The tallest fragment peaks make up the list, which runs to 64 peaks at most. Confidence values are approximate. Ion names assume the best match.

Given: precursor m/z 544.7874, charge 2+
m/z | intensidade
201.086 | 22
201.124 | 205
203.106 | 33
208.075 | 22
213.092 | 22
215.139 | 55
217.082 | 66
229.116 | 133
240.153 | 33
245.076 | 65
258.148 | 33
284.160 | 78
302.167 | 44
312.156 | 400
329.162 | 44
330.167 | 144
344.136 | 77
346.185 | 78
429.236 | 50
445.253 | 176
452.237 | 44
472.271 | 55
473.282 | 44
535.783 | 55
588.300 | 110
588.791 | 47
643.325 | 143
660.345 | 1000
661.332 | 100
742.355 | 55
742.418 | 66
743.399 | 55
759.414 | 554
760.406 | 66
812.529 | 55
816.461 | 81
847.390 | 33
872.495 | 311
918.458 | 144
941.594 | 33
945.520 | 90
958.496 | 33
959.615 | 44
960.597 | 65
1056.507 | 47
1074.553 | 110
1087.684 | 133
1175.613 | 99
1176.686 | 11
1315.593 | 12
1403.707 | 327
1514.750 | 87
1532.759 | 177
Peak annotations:
| m/z | ion |
|---|---|
| 346.185 | y3 |
| 445.253 | y4 |
| 660.345 | y6 |
| 759.414 | y7 |
| 872.495 | y8 |
| 217.082 | b2 |
| 330.167 | b3 |
| 429.236 | b4 |
| 743.399 | b7 |
| 329.162 | y3-NH3 |
| 643.325 | y6-NH3 |
| 312.156 | b3-H2O |
| 535.783 | precursor-H2O(2+) |
| 201.124 | TV internal |
| 215.139 | TL internal |
| 258.148 | TVG internal |
Peptide call: DTLVNTVGNR (99%)
Elemental formula: C44H77N15O17
Mass error: -1.8 ppm
From protein: Enoyl-CoA delta isomerase 1, mitochondrial (eci1, A0A8K9Y5P0)
Organism: Oncorhynchus mykiss
Precursor neutral mass: 1087.560 Da
Order not fixed by the main ion series: D1-T2, N5-T6, G8-R10

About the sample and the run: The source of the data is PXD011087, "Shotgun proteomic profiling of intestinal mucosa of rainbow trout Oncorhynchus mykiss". The sample material stems from Oncorhynchus mykiss. Sample conditions: material: posterior intestinal mucosa; treatment: Yersinia ruckeri biotype 1 (CSF007-82) bath exposure; time: 3 days post exposure; extract: FASP tryptic digest. Enzyme used for proteolysis: trypsin. The data come from TripleTOF 5600.